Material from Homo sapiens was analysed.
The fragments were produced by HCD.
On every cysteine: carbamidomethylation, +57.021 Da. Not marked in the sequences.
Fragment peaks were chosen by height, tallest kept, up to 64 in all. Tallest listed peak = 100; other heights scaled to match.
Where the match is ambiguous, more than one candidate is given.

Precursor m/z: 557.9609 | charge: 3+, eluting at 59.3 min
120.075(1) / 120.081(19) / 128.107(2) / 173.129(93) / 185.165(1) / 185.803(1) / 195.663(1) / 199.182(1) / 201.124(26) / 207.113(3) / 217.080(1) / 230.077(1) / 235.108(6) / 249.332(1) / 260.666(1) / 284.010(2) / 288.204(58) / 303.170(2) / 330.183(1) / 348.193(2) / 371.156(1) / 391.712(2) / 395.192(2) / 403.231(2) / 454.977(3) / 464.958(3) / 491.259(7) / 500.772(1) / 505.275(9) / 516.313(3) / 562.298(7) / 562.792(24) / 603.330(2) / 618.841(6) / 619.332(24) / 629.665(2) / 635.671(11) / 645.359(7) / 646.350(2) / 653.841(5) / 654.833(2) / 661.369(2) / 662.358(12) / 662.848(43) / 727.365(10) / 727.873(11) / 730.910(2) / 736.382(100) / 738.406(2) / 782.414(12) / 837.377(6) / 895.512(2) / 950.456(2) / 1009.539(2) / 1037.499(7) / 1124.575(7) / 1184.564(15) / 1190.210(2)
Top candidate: SIFSLN[Deamidated]NLHELDLR
Posterior probability: 0.98
Modified residues: deamidation on N6 | Chemical formula: C74H118N20O24 | Theoretical neutral mass: 1670.8628 Da | Mass error: -1.1 ppm | Protein match: Volume-regulated anion channel subunit LRRC8B (LRRC8B, Q6P9F7) | Taxon: Homo sapiens | Precursor neutral mass: 1670.861 Da
Peak labels:
m/z 288.20: y2
m/z 403.23: y3
m/z 516.31: y4
m/z 645.36: y5
m/z 782.41: y6
m/z 391.71: y6++
m/z 1009.54: y8
m/z 505.28: y8++
m/z 1124.58: y9
m/z 562.79: y9++
m/z 619.33: y10++
m/z 662.85: y11++
m/z 736.38: y12++
m/z 491.26: y12+++
m/z 201.12: b2
m/z 348.19: b3
m/z 653.84: y11-H2O++
m/z 727.87: y12-NH3++
m/z 330.18: b3-H2O
m/z 173.13: a2
m/z 207.11: int(FS-CO)
m/z 230.08: int(N[Deamidated]N)
m/z 235.11: int(FS)
m/z 120.08: immonium F